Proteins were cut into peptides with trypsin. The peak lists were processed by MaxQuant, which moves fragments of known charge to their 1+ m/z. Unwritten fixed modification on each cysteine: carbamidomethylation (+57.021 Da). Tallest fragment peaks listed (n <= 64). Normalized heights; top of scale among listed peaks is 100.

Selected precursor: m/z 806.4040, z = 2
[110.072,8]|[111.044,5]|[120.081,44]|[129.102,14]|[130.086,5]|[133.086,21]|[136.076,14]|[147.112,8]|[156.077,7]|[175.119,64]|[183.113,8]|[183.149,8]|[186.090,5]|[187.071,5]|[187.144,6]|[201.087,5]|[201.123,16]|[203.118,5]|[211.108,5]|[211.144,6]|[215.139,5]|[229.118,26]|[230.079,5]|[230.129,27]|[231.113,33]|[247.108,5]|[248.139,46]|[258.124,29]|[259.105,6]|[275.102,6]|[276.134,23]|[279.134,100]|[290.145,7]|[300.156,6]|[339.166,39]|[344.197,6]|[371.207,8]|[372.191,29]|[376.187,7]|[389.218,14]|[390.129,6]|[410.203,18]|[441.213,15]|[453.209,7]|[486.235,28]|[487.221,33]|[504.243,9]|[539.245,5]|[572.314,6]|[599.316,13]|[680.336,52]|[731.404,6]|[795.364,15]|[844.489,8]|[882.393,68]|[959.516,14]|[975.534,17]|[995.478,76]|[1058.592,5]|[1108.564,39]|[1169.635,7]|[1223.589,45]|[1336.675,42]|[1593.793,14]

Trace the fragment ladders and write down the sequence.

The precursor's neutral mass is 1610.793 Da, given m/z 806.4040 and charge 2+.

y series read C-terminus first; origin at water plus a proton (19.018):
y1 175.119: +156.101 = R
y2 290.145: +115.026 = D
y3 453.209: +163.064 = Y
y5 680.336: +227.127 = a gap consistent with A + R, or L/I + N, or Q + V
y6 795.364: +115.028 = D
y7 882.393: +87.029 = S
y8 995.478: +113.085 = L/I
y9 1108.564: +113.086 = L/I
y10 1223.589: +115.025 = D
y11 1336.675: +113.086 = L/I
From the last y ion up to MH+: 275.13 = a gap consistent with F + Q, or K + M(+15.99)

For the b series, read from the N-terminus and start from a proton (1.007):
b2 276.134: +275.127 = a gap consistent with F + Q, or K + M(+15.99)
b3 389.218: +113.084 = L/I
b4 504.243: +115.025 = D

So far the sequence reads {275.127}LDLLSD{227.127}YDR, with masses in place of the unread parts. I and L are not distinguished.

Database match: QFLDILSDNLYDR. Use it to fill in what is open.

Gap 275.127 -> QF (275.127)
Gap 227.127 -> NL (227.127)
Whole peptide: calculated 1610.794 Da, measured 1610.793.

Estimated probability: 0.99
Fragment ions: 995.48 (y8), 882.39 (y7), 175.12 (y1), 680.34 (y5), 248.14 (a2), 1223.59 (y10), 120.08 (F immonium), 1336.68 (y11), 1108.56 (y9), 487.22 (b4-NH3), 258.12 (b2-H2O), 372.19 (b3-NH3), 486.24 (b4-H2O), 229.12 (int LD), 276.13 (b2), 201.12 (int LS), 795.36 (y6), 389.22 (b3), 136.08 (Y immonium), 599.32 (b5-H2O), 504.24 (b4), 183.11 (int LS-H2O), 371.21 (b3-H2O), 453.21 (y3), 290.15 (y2), 376.19 (int FLD), 259.11 (b2-NH3), 230.08 (int DN)